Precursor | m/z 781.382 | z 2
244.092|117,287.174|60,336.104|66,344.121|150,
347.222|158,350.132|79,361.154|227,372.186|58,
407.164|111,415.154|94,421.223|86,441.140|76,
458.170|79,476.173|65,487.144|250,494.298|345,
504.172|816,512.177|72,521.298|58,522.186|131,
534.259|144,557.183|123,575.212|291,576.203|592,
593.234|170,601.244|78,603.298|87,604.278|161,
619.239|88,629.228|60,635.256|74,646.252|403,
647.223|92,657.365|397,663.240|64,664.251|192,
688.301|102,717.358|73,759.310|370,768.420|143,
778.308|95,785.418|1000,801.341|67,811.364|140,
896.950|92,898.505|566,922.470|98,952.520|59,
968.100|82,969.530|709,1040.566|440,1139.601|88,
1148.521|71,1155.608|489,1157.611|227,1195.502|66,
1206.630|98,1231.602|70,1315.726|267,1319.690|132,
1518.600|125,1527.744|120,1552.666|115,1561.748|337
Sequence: ENYDAAIQYFISK - 99%
Modifications: none
Elemental formula: C72H104N16O23
Monoisotopic mass: 1560.7460 Da
Explained intensity: 59%
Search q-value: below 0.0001
Precursor neutral mass: 1560.749 Da
Stretches of unproven order: E1-N2, I11-K13
Matched peaks: 244.092 (b2); 347.222 (y3); 350.132 (int. YDA); 407.164 (b3); 494.298 (y4); 504.172 (b4-H2O); 522.186 (b4); 575.212 (b5-H2O); 576.203 (b5-NH3); 646.252 (b6-H2O); 647.223 (b6-NH3); 657.365 (y5); 664.251 (b6); 785.418 (y6); 898.505 (y7); 952.520 (y8-NH3); 969.530 (y8); 1040.566 (y9); 1155.608 (y10); 1561.748 (precursor)

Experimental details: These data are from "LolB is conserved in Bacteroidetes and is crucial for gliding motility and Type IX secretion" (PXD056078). The sample was obtained from Flavobacterium johnsoniae. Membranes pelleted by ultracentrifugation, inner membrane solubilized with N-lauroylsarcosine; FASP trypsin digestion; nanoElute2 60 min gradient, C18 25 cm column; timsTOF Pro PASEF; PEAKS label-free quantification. Protein cleavage by trypsin. Acquisition was done on timsTOF Pro.